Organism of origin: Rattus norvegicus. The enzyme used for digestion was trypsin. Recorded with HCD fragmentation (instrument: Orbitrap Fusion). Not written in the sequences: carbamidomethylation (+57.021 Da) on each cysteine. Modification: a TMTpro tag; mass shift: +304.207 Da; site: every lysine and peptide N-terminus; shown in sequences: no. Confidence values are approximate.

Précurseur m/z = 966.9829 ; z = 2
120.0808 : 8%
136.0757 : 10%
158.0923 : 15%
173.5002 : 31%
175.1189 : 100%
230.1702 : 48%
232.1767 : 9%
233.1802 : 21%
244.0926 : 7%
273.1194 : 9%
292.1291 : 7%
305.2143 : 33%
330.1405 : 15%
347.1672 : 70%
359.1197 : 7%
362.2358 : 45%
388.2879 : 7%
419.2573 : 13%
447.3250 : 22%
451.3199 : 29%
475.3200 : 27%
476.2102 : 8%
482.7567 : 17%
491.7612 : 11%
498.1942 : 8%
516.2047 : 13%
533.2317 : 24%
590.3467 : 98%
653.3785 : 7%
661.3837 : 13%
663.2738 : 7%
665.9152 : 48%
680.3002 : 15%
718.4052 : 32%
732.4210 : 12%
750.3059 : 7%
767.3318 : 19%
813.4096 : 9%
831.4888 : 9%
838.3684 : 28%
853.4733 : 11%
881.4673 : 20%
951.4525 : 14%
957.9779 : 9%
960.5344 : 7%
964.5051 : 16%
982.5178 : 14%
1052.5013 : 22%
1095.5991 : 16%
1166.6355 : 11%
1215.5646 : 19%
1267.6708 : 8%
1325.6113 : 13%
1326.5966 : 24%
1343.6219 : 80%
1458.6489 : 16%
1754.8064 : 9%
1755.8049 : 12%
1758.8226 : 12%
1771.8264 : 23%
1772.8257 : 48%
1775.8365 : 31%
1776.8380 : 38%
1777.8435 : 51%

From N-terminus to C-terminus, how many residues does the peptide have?
The peptide has 15 residues.

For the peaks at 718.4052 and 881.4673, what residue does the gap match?
The spacing comes out at 163.0621. That corresponds to tyrosine (Y), residue mass 163.0633.

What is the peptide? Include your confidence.
GLDQYTLASFGEGDR
Match probability: 99%

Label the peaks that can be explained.
y_1	175.12
b_3	590.35
y_12	1343.62
y_3	347.17
b_1	362.24
whole tag	305.21
b_4	718.41
y_8	838.37
b_2	475.32
y_5	533.23
y_12-NH3	1326.60
y_10	1052.50
a_2	447.33
b_5	881.47
y_7	767.33
y_11	1215.56
b_7	1095.60
b_6-H2O	964.51
y_13	1458.65
y_1-NH3	158.09
y_6	680.30
y_3-NH3	330.14
y_9	951.45
b_6	982.52
y_12-H2O	1325.61
y_5-NH3	516.20
b_8	1166.64
a_5	853.47
immonium Y	136.08
y_2-NH3	273.12
precursor-H2O 2+	957.98
y_4	476.21
immonium F	120.08
y_7-NH3	750.31
internal-QY	292.13
internal-GEGD	359.12
internal-DQ	244.09
y_6-NH3	663.27